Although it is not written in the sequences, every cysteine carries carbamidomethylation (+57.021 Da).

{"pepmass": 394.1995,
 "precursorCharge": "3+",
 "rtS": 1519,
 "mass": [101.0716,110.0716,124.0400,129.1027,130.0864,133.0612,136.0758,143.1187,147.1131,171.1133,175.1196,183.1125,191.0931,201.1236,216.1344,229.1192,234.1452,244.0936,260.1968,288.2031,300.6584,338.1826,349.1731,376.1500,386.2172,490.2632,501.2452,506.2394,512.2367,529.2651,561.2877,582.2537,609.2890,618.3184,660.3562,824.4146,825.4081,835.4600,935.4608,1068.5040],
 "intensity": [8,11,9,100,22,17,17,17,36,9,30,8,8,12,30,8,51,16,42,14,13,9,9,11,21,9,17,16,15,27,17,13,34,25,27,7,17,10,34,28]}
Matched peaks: y1-H2O at 129.10, y2 at 234.15, y1 at 147.11, y5 at 609.29, y2-H2O at 216.13, y1-NH3 at 130.09, Imm-Y at 136.08, y4 at 512.24, a2 at 201.12, internal-PYD at 376.15, y3 at 349.17, Imm-Q at 101.07, b2 at 229.12, y7 at 824.41
Matches:
1) IDQSKPYDSK, very strong
Formula: C51H81N13O19; Monoisotopic mass: 1179.5772 Da; Mass error: -0.4 ppm; Backbone bonds with an ion: 7 of 9; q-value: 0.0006; Neutral mass: 1179.577 Da; Order taken from the database: I1-D2, S4-K5

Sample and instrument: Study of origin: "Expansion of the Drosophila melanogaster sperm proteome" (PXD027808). The sample was sourced from Drosophila melanogaster. The sample: strain: w1118; material: sperm from seminal vesicles; time: 7 days old; medium: cornmeal medium. The protease here was trypsin. Instrument for these spectra: Q Exactive.